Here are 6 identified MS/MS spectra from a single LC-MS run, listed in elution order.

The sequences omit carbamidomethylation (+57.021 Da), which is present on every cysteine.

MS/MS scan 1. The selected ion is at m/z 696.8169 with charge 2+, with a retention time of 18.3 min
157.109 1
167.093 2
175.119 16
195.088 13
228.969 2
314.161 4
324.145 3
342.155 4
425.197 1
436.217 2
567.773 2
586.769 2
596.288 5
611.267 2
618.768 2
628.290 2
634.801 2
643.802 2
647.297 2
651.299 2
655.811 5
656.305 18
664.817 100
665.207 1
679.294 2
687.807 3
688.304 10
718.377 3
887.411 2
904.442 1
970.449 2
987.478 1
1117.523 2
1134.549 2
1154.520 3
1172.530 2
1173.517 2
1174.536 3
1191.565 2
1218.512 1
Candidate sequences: {"HGFMGESMANRR": "90%"}
Modifications: none; Molecular formula: C56H89N21O17S2; Precursor mass error: +0.4 ppm; Measured neutral mass: 1391.619 Da
Fragment annotation: {"175.12": "y1", "628.29": "y11 2+", "195.09": "b2", "342.16": "b3", "1218.51": "b11", "157.11": "y1-H2O", "324.15": "b3-H2O", "167.09": "a2", "314.16": "a3", "687.81": "p-H2O 2+", "688.30": "p-NH3 2+"}

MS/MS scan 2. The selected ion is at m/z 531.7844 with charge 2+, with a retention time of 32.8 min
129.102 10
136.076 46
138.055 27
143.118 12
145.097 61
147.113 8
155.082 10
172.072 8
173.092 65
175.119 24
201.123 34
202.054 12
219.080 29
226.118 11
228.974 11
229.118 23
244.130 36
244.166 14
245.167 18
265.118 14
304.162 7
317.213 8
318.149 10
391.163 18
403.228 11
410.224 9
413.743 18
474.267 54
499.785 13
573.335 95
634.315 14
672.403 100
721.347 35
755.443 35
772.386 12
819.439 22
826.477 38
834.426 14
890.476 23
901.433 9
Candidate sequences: {"TAAM(ox)VVAVER": "99%"}
Modifications: oxidation on M4; Molecular formula: C44H79N13O15S; Precursor mass error: +0.3 ppm; Measured neutral mass: 1061.554 Da
Fragment annotation: {"175.12": "y1", "304.16": "y2", "403.23": "y3", "474.27": "y4", "573.34": "y5", "672.40": "y6", "819.44": "y7", "410.22": "y7 2+", "890.48": "y8", "173.09": "b2", "244.13": "b3", "391.16": "b4", "755.44": "y7-CH4SO", "826.48": "y8-CH4SO", "155.08": "b2-H2O", "226.12": "b3-H2O", "145.10": "a2", "499.79": "p-CH4SO 2+", "201.12": "internal VE-CO", "219.08": "internal AM(ox)", "229.12": "internal VE", "318.15": "internal AM(ox)V"}

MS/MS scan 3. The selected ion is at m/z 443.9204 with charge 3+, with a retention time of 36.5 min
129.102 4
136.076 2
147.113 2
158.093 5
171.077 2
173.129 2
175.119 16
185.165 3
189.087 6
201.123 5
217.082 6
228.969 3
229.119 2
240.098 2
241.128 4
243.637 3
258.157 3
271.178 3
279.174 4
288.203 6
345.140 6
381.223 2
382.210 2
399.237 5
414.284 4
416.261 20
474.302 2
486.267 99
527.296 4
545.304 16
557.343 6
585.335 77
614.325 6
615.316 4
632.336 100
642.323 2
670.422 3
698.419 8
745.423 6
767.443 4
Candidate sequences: {"TRIDVISEQLR": "99%"}
Modifications: none; Molecular formula: C56H100N18O19; Precursor mass error: -1.4 ppm; Measured neutral mass: 1328.739 Da
Fragment annotation: {"175.12": "y1", "288.20": "y2", "416.26": "y3", "545.30": "y4", "632.34": "y5", "745.42": "y6", "258.16": "b2", "486.27": "b4", "243.64": "b4 2+", "585.34": "b5", "698.42": "b6", "158.09": "y1-NH3", "271.18": "y2-NH3", "399.24": "y3-NH3", "527.30": "y4-H2O", "614.33": "y5-H2O", "241.13": "b2-NH3", "767.44": "b7-H2O", "557.34": "a5", "670.42": "a6", "173.13": "internal IS-CO", "189.09": "internal SE-CO", "201.12": "internal IS", "217.08": "internal SE", "229.12": "internal ID", "345.14": "internal SEQ"}

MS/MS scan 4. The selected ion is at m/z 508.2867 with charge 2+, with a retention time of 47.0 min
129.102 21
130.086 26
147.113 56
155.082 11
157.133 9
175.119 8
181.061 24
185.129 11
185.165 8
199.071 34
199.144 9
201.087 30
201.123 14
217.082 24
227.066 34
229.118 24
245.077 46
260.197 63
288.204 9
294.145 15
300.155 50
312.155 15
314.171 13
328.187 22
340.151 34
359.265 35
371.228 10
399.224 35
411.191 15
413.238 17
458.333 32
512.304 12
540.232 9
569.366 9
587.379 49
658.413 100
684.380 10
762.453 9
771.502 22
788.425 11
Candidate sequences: {"EDLAEVVIK": "99%"}
Modifications: none; Molecular formula: C45H78N10O16; Precursor mass error: -0.9 ppm; Measured neutral mass: 1014.559 Da
Fragment annotation: {"147.11": "y1", "260.20": "y2", "359.27": "y3", "458.33": "y4", "587.38": "y5", "658.41": "y6", "771.50": "y7", "245.08": "b2", "129.10": "y1-H2O", "130.09": "y1-NH3", "569.37": "y5-H2O", "227.07": "b2-H2O", "340.15": "b3-H2O", "411.19": "b4-H2O", "540.23": "b5-H2O", "217.08": "a2", "157.13": "internal LA-CO", "185.13": "internal LA", "199.14": "internal VV", "201.09": "internal AE", "201.12": "internal DL-CO", "229.12": "internal DL", "300.16": "internal DLA", "314.17": "internal LAE", "328.19": "internal EVV", "399.22": "internal AEVV", "413.24": "internal LAEV"}

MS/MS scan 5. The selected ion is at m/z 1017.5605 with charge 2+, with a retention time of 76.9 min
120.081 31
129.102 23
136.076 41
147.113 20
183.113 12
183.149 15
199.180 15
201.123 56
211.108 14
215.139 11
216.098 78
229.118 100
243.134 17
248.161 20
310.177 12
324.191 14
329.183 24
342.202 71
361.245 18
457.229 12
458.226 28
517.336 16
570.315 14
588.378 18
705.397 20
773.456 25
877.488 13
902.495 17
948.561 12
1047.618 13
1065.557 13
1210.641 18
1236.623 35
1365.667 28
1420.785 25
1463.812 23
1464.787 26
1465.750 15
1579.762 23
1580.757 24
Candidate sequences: {"SQIEISTEVVNALNLIYK": "90%"}
Modifications: none; Molecular formula: C91H152N22O30; Precursor mass error: +1.0 ppm; Measured neutral mass: 2033.106 Da
Fragment annotation: {"147.11": "y1", "310.18": "y2", "948.56": "y8", "1047.62": "y9", "1463.81": "y13", "216.10": "b2", "329.18": "b3", "458.23": "b4", "129.10": "y1-H2O", "136.08": "Y immonium"}

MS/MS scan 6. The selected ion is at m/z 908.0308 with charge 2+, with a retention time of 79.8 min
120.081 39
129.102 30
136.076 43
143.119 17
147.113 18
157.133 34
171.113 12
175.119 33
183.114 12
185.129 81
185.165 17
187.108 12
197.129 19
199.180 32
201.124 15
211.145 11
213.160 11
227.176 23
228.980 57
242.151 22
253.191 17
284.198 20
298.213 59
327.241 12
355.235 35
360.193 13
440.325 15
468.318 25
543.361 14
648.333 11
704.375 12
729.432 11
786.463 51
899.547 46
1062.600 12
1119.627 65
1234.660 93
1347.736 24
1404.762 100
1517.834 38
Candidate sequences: {"ALILGIDGYIGWALALR": "99%"}
Modifications: none; Molecular formula: C87H139N21O21; Precursor mass error: +0.9 ppm; Measured neutral mass: 1814.047 Da
Fragment annotation: {"175.12": "y1", "543.36": "y5", "729.43": "y6", "786.46": "y7", "899.55": "y8", "1062.60": "y9", "1119.63": "y10", "1234.66": "y11", "1347.74": "y12", "1404.76": "y13", "1517.83": "y14", "185.13": "b2", "298.21": "b3", "468.32": "b5", "157.13": "a2", "440.33": "a5", "143.12": "internal LG-CO", "171.11": "internal LG", "199.18": "internal LI-CO", "227.18": "internal LI", "284.20": "internal ILG", "136.08": "Y immonium"}

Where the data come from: Experimental condition: organism: Metallosphaera javensis; material: whole cells; treatment: none (host monoculture). Cleavage enzyme: trypsin. Mass spectrometer Orbitrap Exploris 480, fragmentation HCD.